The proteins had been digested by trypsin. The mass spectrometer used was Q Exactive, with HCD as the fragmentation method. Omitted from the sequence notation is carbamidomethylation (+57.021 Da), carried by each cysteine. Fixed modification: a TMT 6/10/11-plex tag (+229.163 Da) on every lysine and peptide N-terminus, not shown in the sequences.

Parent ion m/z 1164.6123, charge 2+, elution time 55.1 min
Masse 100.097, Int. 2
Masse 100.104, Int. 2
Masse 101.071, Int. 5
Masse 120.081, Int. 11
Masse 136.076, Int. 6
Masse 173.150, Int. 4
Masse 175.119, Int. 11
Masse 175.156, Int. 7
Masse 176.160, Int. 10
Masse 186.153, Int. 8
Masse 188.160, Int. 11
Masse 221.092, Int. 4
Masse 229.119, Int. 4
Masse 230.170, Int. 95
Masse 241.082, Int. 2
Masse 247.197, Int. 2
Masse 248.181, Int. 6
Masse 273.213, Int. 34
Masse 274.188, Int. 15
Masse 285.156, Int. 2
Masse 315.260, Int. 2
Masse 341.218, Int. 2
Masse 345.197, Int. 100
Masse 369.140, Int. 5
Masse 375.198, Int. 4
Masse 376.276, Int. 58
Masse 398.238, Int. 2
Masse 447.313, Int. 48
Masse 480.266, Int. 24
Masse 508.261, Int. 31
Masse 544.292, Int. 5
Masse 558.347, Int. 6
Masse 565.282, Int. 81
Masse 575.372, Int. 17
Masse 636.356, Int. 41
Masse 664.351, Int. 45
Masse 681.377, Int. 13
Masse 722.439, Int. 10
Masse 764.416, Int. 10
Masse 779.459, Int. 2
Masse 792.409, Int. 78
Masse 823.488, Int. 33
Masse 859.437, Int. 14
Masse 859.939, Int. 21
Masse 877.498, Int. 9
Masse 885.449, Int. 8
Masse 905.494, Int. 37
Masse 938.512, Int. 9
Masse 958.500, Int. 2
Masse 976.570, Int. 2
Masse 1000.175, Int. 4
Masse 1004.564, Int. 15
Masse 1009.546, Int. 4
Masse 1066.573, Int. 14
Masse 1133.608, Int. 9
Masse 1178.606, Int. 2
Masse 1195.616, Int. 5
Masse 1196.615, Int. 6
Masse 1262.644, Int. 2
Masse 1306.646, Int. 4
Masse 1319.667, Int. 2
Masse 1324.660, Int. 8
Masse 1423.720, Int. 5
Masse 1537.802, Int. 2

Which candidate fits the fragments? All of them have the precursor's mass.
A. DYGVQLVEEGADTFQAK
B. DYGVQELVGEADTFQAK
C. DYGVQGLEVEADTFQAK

Choice A, DYGVQLVEEGADTFQAK. The counts of b and y ions that match are 21 for A, 15 for B and 13 for C.

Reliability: firm, 99%
Fragment matches:
* 101.071 = imm. Q
* 120.081 = imm. F
* 136.076 = imm. Y
* 221.092 = internal YG
* 229.119 = internal VE
* 230.170 = intact tag
* 285.156 = internal GVQ
* 341.218 = internal VQL
* 345.197 = b1
* 376.276 = y1
* 398.238 = internal GVQL
* 447.313 = y2
* 480.266 = a2
* 508.261 = b2
* 558.347 = y3-NH3
* 565.282 = b3
* 575.372 = y3
* 636.356 = a4
* 664.351 = b4
* 722.439 = y4
* 764.416 = a5
* 792.409 = b5
* 823.488 = y5
* 877.498 = a6
* 905.494 = b6
* 938.512 = y6
* 976.570 = a7
* 1004.564 = b7
* 1009.546 = y7
* 1066.573 = y8
* 1133.608 = b8
* 1195.616 = y9
* 1196.615 = y9 isotope
* 1262.644 = b9
* 1306.646 = y10-H2O
* 1319.667 = b10
* 1324.660 = y10
* 1423.720 = y11